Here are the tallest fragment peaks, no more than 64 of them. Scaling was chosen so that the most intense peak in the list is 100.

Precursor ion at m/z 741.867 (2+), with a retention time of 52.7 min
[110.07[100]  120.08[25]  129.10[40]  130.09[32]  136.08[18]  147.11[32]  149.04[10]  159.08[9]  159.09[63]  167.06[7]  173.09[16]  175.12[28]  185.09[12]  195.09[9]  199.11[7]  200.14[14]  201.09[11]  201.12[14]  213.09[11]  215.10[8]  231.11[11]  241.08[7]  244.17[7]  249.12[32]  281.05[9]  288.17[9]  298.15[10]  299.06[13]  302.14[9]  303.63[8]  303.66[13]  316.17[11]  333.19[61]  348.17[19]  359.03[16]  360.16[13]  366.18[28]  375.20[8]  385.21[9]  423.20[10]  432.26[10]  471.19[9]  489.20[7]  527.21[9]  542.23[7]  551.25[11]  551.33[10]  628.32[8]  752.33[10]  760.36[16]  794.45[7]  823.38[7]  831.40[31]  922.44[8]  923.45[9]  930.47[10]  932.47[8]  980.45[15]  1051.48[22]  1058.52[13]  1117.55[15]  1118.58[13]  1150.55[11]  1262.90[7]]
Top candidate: DLHGQAESAAAVWK (confidence 0.99)
Modifications: none
Formula: C65H99N19O21
Calculated monoisotopic mass: 1481.7263 Da
Matched intensity: 49%
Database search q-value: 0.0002
Source protein: E3 ubiquitin-protein ligase RNF187 (RNF187, Q5TA31)
Position in protein: 148-161
Observed mass: 1481.719 Da
Residues the ladder does not order: D1-H3, Q5-A10
Fragment assignments: Imm-H (110.07), Imm-W (159.09), y2 (333.19), y1-H2O (129.10), y1-NH3 (130.09), y1 (147.11), b3 (366.18), b11 (1051.48), b3-H2O (348.17), int AE-CO (173.09), b10 (980.45), a2 (201.12), y2-NH3 (316.17), int AE (201.09), b12 (1150.55), b4 (423.20), y3 (432.26), int SA (159.08), int HG (195.09)

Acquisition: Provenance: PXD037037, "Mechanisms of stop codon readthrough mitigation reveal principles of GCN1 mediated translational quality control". Species listed for the study: Caenorhabditis elegans and Homo sapiens. Digestion protease: trypsin. The peptide ions were fragmented by HCD; the mass spectrometer was Q Exactive HF.